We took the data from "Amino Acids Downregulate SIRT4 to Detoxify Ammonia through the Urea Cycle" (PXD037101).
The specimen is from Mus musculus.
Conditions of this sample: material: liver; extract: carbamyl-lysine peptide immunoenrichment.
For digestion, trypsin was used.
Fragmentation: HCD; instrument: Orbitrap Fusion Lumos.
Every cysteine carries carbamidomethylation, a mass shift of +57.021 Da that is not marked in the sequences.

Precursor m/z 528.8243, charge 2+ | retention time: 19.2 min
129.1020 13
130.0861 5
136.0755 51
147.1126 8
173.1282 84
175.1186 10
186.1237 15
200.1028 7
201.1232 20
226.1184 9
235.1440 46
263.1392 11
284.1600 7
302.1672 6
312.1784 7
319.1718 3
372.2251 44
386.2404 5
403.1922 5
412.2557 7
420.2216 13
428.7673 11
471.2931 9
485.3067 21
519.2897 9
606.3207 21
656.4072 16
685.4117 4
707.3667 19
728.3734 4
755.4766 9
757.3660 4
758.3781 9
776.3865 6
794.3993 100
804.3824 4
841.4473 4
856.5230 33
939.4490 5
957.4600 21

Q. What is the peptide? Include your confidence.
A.
- TVTVK[Carbamyl]IPQK (prob. 90%)

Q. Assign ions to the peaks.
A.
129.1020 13 y1-H2O
130.0861 5 y1-NH3
136.0755 51 ?
147.1126 8 y1
173.1282 84 a2
175.1186 10 ?
186.1237 15 ?
200.1028 7 ?
201.1232 20 b2
226.1184 9 ?
235.1440 46 ?
263.1392 11 ?
284.1600 7 b3-H2O
302.1672 6 b3
312.1784 7 ?
319.1718 3 ?
372.2251 44 y3
386.2404 5 ?
403.1922 5 ?
412.2557 7 ?
420.2216 13 ?
428.7673 11 y7++
471.2931 9 int. VTVK[Carbamyl]
485.3067 21 y4
519.2897 9 ?
606.3207 21 ?
656.4072 16 y5
685.4117 4 ?
707.3667 19 ?
728.3734 4 ?
755.4766 9 y6
757.3660 4 ?
758.3781 9 ?
776.3865 6 ?
794.3993 100 ?
804.3824 4 ?
841.4473 4 ?
856.5230 33 y7
939.4490 5 ?
957.4600 21 ?

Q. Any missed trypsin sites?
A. There are none.

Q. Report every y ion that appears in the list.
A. y1, y3, y4, y5, y6 and y7.

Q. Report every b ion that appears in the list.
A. b2 and b3.